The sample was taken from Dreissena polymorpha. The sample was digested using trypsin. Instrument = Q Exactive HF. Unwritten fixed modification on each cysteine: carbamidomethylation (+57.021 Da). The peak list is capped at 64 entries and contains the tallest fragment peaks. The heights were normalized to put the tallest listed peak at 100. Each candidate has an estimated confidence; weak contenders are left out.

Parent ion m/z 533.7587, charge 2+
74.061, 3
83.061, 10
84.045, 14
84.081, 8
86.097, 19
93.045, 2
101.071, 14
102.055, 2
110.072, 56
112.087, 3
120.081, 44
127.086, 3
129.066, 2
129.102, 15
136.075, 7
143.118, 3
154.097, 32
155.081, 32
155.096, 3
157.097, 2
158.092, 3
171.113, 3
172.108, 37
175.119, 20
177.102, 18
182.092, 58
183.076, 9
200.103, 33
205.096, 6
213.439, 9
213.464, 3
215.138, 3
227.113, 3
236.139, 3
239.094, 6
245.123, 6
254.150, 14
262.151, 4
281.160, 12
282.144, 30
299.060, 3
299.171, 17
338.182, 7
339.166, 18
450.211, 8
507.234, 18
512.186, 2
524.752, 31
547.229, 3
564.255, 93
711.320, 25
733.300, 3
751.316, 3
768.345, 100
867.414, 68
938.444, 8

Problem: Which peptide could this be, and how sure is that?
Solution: QAVGFGGGMSR (very high)

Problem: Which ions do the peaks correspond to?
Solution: y1+ (175.119), y2+ (262.151), y4+ (450.211), y5+ (507.234), y6+ (564.255), y7+ (711.320), y8+ (768.345), y9+ (867.414), y10+ (938.444), b2+ (200.103), b3+ (299.171), y1-NH3+ (158.092), y2-NH3+ (245.123), y6-NH3+ (547.229), y8-NH3+ (751.316), b2-H2O+ (182.092), b2-NH3+ (183.076), b3-H2O+ (281.160), b3-NH3+ (282.144), b4-H2O+ (338.182), b4-NH3+ (339.166), a1+ (101.071), a2+ (172.108), precursor-H2O++ (524.752), int VG-CO (129.102), int AV-CO (143.118), int VG (157.097), int AV (171.113), int GF-CO (177.102), int GF (205.096), Q-NH3 immonium (84.045), R-NH3 immonium (112.087), F immonium (120.081)

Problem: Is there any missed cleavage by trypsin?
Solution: Zero missed sites.

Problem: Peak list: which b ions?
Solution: b2 and b3.

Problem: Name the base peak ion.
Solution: m/z 768.345 is identified as y8+, representing the last 8 residues (GFGGGMSR), charge 1+.